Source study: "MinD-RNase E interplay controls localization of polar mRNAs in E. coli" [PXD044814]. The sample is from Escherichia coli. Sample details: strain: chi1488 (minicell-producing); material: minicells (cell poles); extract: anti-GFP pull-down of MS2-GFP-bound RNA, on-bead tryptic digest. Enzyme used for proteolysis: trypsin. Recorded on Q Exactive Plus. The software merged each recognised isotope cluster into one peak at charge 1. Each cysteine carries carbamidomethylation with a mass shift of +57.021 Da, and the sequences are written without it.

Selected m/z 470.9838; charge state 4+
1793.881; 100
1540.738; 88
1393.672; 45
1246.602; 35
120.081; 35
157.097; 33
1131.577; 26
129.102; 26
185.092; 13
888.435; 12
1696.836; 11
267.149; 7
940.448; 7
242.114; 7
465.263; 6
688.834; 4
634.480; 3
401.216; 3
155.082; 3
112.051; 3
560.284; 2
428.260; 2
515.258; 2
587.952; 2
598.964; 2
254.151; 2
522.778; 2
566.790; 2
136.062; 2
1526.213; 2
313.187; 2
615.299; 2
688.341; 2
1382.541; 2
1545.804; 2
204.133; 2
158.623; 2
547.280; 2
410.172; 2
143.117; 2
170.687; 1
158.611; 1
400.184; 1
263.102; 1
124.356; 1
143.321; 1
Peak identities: {"y2": 204.133, "y5": 515.258, "y8++": 401.216, "y9++": 465.263, "y10++": 522.778, "y11": 1131.577, "y12": 1246.602, "y13": 1393.672, "y14": 1540.738, "y15+++": 547.280, "y16": 1696.836, "y17": 1793.881, "b2": 185.092, "b3": 242.114, "y1-H2O": 129.102, "y12-NH3++": 615.299, "y13-H2O++": 688.341, "y13-NH3++": 688.834, "y17-H2O++": 888.435, "a2": 157.097, "internal PG": 155.082, "internal PGV": 254.151, "internal FD": 263.102, "internal FFD": 410.172, "F immonium": 120.081}
Possible sequences: {"SPGVFFDSDKGKTHSSGK": "99%"}
Formula: C82H125N23O28 | Mass error: -0.2 ppm | Matched intensity: 90% | Backbone bonds with an ion: 12 of 17 | Stretches of unproven order: G11-T13, H14-S16, G17-K18